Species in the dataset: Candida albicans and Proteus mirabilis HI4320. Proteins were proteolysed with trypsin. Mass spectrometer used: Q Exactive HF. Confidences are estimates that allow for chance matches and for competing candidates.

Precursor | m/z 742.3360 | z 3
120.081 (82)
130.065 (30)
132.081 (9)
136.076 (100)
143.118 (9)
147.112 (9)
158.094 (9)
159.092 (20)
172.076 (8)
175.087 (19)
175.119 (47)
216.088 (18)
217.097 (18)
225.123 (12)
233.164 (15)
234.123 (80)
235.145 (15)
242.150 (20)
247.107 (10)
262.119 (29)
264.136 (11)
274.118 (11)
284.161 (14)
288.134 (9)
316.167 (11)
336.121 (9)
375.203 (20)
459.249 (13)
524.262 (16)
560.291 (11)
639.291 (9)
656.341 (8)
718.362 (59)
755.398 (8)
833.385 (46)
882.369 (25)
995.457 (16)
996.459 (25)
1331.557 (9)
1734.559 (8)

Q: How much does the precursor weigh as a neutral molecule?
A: Mass (neutral) 2223.986 Da, computed as (m/z − 1.00728) × 3.

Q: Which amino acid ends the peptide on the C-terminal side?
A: Residue: arginine (R).

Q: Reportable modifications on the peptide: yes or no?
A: Yes; deamidation on N12.

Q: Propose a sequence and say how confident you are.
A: NFIQYVEDGYYN[Deamidated]GTTFHR
Confidence in the match: 0.99

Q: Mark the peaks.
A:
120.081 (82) imm F
130.065 (30) none
132.081 (9) none
136.076 (100) imm Y
143.118 (9) none
147.112 (9) none
158.094 (9) y1-NH3
159.092 (20) none
172.076 (8) none
175.087 (19) none
175.119 (47) y1
216.088 (18) none
217.097 (18) none
225.123 (12) none
233.164 (15) none
234.123 (80) a2
235.145 (15) none
242.150 (20) int(IQ)
247.107 (10) none
262.119 (29) b2
264.136 (11) none
274.118 (11) none
284.161 (14) none
288.134 (9) none
316.167 (11) none
336.121 (9) int(DGY)
375.203 (20) b3
459.249 (13) y3
524.262 (16) none
560.291 (11) y4
639.291 (9) none
656.341 (8) none
718.362 (59) y6
755.398 (8) none
833.385 (46) y7
882.369 (25) none
995.457 (16) none
996.459 (25) y8
1331.557 (9) y11
1734.559 (8) none

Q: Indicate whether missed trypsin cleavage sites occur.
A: There are none.

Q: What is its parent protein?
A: Peptidyl-prolyl cis-trans isomerase (ppiA, B4EZ63, Proteus mirabilis), residues 54 to 71.

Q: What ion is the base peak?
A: Ion imm Y is the peak at m/z 136.076: the immonium ion of tyrosine.